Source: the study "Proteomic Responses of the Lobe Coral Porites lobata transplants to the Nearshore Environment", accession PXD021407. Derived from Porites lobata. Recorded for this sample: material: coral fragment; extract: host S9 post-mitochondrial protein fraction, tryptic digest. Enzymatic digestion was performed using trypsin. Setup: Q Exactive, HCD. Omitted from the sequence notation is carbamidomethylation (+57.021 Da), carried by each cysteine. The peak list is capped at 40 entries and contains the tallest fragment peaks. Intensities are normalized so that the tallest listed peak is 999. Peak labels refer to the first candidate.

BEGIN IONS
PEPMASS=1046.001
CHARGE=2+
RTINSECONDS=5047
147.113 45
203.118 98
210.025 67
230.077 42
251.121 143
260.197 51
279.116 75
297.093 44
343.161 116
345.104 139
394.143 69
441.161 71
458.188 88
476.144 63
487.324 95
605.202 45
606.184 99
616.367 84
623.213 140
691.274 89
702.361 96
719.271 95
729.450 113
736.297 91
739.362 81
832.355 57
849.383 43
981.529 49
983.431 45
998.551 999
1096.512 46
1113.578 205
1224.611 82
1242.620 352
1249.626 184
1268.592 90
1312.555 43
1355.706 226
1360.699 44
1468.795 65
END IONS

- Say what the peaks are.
  - 147.113: y1 +K
- 260.197: y2 +I
- 487.324: y4 +NL
- 616.367: y5 +E
- 729.450: y6 +I
- 998.551: y9 +PGD
- 1113.578: y10 +D
- 1242.620: y11 +E
- 1355.706: y12 +I
- 1468.795: y13 +L
- 279.116: b2 +FM
- 394.143: b3 +D
- 623.213: b5 +ND
- 736.297: b6 +L
- 849.383: b7 +I
- 981.529: y9-NH3
- 1224.611: y11-H2O
- 605.202: b5-H2O
- 606.184: b5-NH3
- 719.271: b6-NH3
- 832.355: b7-NH3
- 251.121: a2
- 230.077: DN internal
- 343.161: NDL internal
- 345.104: DND internal
- 458.188: DNDL internal
- 476.144: MDND internal

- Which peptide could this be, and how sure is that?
  FMDNDLIEDPGDIENLIK, probability 0.99

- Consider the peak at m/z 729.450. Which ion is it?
  The annotation at m/z 729.450 is y6, which stands for the last 6 residues (IENLIK), charge 1+.

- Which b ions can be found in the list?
  b2, b3, b5, b6 and b7.

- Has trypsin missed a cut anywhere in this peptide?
  Zero.